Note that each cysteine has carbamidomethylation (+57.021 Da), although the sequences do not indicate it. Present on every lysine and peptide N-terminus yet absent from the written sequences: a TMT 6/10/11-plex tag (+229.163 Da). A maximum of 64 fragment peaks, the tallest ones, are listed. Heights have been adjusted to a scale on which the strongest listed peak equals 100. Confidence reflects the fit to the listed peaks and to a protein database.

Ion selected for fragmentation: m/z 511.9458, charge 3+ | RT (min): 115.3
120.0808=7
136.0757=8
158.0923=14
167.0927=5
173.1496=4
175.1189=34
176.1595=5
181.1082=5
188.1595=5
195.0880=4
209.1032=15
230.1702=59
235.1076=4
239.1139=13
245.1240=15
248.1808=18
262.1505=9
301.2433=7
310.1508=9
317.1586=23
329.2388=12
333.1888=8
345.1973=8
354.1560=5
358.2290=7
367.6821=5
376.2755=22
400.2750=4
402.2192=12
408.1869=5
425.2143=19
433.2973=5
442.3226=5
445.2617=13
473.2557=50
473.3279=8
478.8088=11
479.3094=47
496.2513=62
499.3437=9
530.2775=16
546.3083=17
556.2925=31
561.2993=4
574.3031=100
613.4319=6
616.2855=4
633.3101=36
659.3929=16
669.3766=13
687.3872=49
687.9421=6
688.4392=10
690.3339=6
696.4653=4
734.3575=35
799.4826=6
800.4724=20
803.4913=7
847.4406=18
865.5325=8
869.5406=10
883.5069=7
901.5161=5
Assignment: DGATILTHAYSR, firm
Mods: only the fixed ones; Calculated mass: 1532.8150 Da; Precursor mass error: +0.4 ppm; Intensity explained: 72%; Backbone bonds with an ion: 11 of 11; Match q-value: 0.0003; Taxon: Homo sapiens; Order taken from the database: none
Fragment ions: 136.0757 Imm-Y | 158.0923 y1-NH3 | 175.1189 y1 | 181.1082 internal HA-CO | 209.1032 internal HA | 230.1702 intact tag | 235.1076 internal AY | 239.1139 internal TH | 245.1240 y2-NH3 | 262.1505 y2 | 310.1508 internal THA | 317.1586 y5(2+) | 345.1973 b1 | 367.6821 y6(2+) | 402.2192 b2 | 408.1869 y3-NH3 | 425.2143 y3 | 445.2617 a3 | 473.2557 b3 | 496.2513 y4 | 546.3083 b9-H2O(2+) | 556.2925 b4-H2O | 574.3031 b4 | 616.2855 y5-NH3 | 633.3101 y5 | 659.3929 a5 | 669.3766 b5-H2O | 687.3872 b5 | 734.3575 y6 | 800.4724 b6 | 847.4406 y7 | 883.5069 b7-H2O | 901.5161 b7

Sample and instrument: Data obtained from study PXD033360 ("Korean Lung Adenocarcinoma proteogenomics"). Species: Homo sapiens. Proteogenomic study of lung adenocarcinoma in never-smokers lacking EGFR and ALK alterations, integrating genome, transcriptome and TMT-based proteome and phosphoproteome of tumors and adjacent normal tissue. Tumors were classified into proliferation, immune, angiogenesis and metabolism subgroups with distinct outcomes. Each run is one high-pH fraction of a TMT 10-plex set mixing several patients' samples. Sample details: material: lung tissue; clinical group: never-smoker lung adenocarcinoma without EGFR or ALK alteration; extract: tryptic peptides, high-pH reversed-phase fraction, global proteome; fraction: 18. The sample was digested using trypsin. Instrument: Q Exactive; fragmentation: HCD.